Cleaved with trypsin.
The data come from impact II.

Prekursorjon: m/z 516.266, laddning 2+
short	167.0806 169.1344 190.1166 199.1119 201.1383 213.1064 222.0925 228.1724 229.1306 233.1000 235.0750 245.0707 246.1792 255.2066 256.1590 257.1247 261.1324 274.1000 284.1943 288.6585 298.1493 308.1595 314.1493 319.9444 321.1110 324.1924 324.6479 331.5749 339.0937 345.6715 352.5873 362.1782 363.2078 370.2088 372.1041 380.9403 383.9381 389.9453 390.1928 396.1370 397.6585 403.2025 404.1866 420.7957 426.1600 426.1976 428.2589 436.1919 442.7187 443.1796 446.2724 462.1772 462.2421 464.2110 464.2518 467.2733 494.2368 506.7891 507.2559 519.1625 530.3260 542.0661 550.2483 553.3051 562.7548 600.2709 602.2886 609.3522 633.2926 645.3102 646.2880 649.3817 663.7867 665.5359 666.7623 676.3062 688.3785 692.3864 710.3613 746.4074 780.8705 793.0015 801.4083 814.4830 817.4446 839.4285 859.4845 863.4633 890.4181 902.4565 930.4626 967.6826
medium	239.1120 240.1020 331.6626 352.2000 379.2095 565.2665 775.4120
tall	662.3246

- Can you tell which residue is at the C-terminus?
  Arginine [R].

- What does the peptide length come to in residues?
  Its length is 9 residues.

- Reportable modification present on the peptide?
  No, there is none to report.

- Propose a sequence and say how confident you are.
  QQLPADFGR
Posterior probability: 0.98

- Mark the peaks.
  662.3246 [y6], 775.4120 [y7], 379.2095 [y3], 239.1120 [b2-H2O], 331.6626 [y6(2+)], 352.2000 [b3-H2O], 257.1247 [b2], 229.1306 [a2], 370.2088 [b3], 494.2368 [y4], 362.1782 [y3-NH3]

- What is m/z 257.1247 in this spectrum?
  The peak at m/z 257.1247 is b2: the first 2 residues (QQ), charge 1+.

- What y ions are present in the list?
  y3, y4, y6 and y7.

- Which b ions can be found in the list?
  b2 and b3.